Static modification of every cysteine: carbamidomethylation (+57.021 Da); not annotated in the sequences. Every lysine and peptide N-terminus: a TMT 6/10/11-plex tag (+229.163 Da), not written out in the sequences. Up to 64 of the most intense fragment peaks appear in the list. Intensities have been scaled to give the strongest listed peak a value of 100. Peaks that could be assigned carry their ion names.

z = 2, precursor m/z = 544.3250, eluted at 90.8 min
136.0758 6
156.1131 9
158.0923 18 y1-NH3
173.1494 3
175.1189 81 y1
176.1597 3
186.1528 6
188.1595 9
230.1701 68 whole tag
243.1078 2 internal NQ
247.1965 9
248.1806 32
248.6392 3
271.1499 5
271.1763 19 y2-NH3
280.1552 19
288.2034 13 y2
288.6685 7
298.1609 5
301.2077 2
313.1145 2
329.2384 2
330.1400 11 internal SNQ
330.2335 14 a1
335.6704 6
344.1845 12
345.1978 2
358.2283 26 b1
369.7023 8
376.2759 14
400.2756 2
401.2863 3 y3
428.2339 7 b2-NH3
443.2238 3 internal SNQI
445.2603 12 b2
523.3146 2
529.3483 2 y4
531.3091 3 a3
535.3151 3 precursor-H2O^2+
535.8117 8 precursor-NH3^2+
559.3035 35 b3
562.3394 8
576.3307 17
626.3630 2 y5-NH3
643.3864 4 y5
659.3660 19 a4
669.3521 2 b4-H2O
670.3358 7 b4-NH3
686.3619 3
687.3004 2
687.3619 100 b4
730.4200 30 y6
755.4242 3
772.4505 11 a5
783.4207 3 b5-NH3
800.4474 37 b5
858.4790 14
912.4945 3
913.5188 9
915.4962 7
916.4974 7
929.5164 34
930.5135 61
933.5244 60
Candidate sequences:
1) QSNQILR, 99%
Molecular formula: C43[13C]4H83N14[15N]O14 | Calculated mass: 1086.6348 Da | Matched intensity: 58% | Backbone bonds with an ion: 6 of 6 | Source protein: NF-kappa-B essential modulator (IKBKG, Q9Y6K9) | Residues: 67-73 | Order taken from the database: none

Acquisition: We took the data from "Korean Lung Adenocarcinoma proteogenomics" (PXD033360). Source organism: Homo sapiens. The sample: material: lung tissue; clinical group: never-smoker lung adenocarcinoma without EGFR or ALK alteration; extract: tryptic peptides, high-pH reversed-phase fraction, global proteome; fraction: 8. Enzymatic digestion was performed using trypsin. Measured on Q Exactive (HCD).